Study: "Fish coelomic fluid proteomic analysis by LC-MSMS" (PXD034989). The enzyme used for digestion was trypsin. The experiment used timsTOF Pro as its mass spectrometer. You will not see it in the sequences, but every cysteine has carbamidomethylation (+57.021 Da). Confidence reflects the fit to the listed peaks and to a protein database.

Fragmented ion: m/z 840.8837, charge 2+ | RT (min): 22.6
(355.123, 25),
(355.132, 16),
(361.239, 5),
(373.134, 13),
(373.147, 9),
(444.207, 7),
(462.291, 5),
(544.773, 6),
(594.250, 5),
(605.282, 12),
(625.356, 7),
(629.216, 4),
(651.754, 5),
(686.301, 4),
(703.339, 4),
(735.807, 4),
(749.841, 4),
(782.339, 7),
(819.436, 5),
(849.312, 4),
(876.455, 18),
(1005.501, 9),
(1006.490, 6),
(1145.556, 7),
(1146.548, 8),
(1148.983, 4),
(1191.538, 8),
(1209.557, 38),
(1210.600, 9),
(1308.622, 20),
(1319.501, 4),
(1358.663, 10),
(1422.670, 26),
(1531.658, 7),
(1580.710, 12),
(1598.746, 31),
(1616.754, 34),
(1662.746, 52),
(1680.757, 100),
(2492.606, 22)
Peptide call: EENVGM(+15.99)EGGHYTLTK
ID confidence: near certain
Other possibilities: none close
Formula: C70H109N19O27S | Calculated mass: 1679.7461 Da
Assignments: 355.123: b3-H2O, 361.239: y3, 373.134: b3, 462.291: y4, 605.282: y11++, 625.356: y5, 651.754: b12-H2O++, 819.436: y7, 876.455: y8, 1005.501: y9, 1145.556: y11-CH4SO, 1191.538: y11-H2O, 1209.557: y11, 1308.622: y12, 1358.663: y13-CH4SO, 1422.670: y13, 1680.757: prec